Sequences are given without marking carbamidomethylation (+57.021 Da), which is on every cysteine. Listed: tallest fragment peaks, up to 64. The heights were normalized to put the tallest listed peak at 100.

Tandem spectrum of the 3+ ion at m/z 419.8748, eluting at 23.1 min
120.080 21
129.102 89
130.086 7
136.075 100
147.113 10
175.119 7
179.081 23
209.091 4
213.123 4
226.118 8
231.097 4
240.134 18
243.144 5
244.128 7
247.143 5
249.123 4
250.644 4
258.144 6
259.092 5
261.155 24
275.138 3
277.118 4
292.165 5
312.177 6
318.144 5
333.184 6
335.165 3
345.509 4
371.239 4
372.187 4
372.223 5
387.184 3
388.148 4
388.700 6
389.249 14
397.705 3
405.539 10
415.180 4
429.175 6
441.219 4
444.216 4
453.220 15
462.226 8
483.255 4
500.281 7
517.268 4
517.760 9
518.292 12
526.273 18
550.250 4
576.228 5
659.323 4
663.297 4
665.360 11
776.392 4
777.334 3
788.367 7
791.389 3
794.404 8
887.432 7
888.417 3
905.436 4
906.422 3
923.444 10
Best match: [Carbamyl]-YKEEFEKNK, 99%
Modifications: carbamylation on the N-terminus
Calculated monoisotopic mass: 1256.6037 Da
Precursor error: -0.9 ppm
Explained intensity: 81%
Protein: LIM and SH3 domain protein 1 (LASP1, Q14847)
Position in protein: 86-94
Species: Homo sapiens
Neutral mass: 1256.603 Da
Order not fixed by the main ion series: none
Peak assignments: 136.075 imm Y | 129.102 y1-H2O | 261.155 y2 | 179.081 a1 | 120.080 imm F | 526.273 y8 2+ | 240.134 int. KE-H2O | 453.220 y7-H2O 2+ | 389.249 y3 | 518.292 y4 | 665.360 y5 | 147.113 y1 | 923.444 y7 | 517.760 y8-NH3 2+ | 794.404 y6 | 462.226 y7 2+ | 130.086 y1-NH3 | 500.281 y4-H2O | 244.128 y2-NH3 | 333.184 y5 2+ | 258.144 int. KE | 388.700 y6-H2O 2+ | 243.144 y2-H2O | 372.223 y3-NH3 | 318.144 b2-NH3 | 576.228 b4-NH3 | 259.092 int. EE | 231.097 int. EE-CO | 905.436 y7-H2O | 776.392 y6-H2O | 277.118 int. EF | 249.123 int. EF-CO | 517.268 y8-H2O 2+ | 372.187 int. EKN | 250.644 y4-H2O 2+ | 371.239 y3-H2O | 397.705 y6 2+ | 906.422 y7-NH3 | 387.184 int. KEE

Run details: The sample was prepared from Homo sapiens. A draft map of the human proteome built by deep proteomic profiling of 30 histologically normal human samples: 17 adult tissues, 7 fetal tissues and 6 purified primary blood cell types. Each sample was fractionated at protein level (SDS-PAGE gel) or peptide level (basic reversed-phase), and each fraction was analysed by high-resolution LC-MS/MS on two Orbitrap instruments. Recorded for this sample: clinical group: histologically normal; time: fetal; material: testis; extract: basic reversed-phase peptide fractionation; method: basic reversed-phase fractionation, LTQ Orbitrap Elite; fraction: 03. Proteins were subjected to digestion with trypsin. Ion dissociation was performed by HCD.